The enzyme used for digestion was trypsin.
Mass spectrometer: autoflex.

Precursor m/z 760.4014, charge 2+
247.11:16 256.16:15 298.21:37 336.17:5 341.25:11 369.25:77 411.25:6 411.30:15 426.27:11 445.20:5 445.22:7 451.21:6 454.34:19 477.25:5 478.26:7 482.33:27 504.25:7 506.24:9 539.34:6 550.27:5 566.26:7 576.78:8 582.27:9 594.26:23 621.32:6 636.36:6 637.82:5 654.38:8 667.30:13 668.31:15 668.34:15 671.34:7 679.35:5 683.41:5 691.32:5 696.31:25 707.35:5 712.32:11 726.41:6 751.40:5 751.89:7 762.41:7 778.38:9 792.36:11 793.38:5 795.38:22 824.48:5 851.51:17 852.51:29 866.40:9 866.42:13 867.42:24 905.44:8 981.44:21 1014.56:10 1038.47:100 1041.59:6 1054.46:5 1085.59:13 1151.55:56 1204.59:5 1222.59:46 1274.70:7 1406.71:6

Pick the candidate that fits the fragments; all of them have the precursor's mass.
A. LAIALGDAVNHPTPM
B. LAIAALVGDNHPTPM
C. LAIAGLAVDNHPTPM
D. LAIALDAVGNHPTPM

A: LAIALGDAVNHPTPM. For the b and y ions, the match counts are 16 for A, 11 for B, 13 for C and 13 for D.

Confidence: very high, 99%
Fragment matches: 1038.47 = y10; 369.25 = b4; 1151.55 = y11; 1222.59 = y12; 298.21 = b3; 482.33 = b5; 696.31 = y6; 795.38 = y7; 981.44 = y9; 454.34 = a5; 247.11 = y2; 668.34 = y13²⁺; 866.42 = y8; 582.27 = y5; 654.38 = b7; 751.89 = p-NH3²⁺; 445.22 = y4; 1406.71 = y14; 1204.59 = y12-H2O; 751.40 = p-H2O²⁺; 336.17 = internal HPT